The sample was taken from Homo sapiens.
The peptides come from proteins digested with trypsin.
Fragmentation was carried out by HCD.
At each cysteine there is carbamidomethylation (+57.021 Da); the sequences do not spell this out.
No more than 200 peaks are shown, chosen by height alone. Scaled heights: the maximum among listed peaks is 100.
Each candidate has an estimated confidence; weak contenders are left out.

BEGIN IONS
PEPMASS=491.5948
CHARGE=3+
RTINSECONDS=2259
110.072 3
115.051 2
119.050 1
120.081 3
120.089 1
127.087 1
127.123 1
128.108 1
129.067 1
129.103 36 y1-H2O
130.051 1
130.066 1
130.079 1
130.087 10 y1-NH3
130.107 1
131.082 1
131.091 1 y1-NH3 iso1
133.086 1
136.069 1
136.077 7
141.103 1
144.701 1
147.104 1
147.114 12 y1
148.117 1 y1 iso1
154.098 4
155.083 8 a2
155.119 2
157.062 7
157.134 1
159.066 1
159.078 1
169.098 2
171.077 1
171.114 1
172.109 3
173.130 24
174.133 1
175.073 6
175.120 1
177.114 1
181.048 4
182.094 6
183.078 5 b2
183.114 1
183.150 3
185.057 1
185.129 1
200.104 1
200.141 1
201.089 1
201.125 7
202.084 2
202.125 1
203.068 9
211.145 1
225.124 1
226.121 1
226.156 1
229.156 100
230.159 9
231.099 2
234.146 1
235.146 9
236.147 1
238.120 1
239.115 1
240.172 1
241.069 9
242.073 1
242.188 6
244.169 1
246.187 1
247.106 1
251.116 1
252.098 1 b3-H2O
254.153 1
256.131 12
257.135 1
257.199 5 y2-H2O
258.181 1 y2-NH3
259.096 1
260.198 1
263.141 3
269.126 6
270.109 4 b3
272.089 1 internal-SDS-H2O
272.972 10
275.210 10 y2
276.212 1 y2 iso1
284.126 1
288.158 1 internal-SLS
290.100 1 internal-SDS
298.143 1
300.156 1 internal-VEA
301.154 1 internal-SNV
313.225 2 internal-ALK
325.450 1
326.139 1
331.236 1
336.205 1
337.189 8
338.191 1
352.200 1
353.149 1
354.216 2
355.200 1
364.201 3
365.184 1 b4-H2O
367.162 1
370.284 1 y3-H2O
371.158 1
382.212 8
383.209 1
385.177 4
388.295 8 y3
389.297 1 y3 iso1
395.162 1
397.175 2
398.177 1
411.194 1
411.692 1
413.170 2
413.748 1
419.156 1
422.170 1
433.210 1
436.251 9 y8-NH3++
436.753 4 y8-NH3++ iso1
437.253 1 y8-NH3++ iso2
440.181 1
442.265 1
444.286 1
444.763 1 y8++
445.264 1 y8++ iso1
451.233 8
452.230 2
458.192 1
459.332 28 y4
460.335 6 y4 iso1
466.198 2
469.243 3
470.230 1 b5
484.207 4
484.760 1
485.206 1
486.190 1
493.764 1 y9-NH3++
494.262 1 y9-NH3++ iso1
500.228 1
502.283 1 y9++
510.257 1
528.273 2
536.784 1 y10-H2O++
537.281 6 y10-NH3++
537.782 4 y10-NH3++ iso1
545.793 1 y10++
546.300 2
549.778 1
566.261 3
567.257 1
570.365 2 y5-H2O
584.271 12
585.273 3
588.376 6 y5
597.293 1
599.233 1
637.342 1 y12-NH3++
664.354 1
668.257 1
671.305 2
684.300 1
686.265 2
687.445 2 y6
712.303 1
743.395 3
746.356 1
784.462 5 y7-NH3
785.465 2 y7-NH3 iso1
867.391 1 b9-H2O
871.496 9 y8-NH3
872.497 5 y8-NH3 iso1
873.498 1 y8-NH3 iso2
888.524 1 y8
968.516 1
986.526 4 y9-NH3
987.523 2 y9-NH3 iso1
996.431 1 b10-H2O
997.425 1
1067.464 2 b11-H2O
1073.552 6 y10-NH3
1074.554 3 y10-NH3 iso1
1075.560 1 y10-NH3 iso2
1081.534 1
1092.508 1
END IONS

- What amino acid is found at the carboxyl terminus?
  Lysine, i.e. K.

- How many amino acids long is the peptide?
  Length: 14 residues.

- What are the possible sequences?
  (-17.03)-QASLSDSNVEALKK
Estimated probability: 99%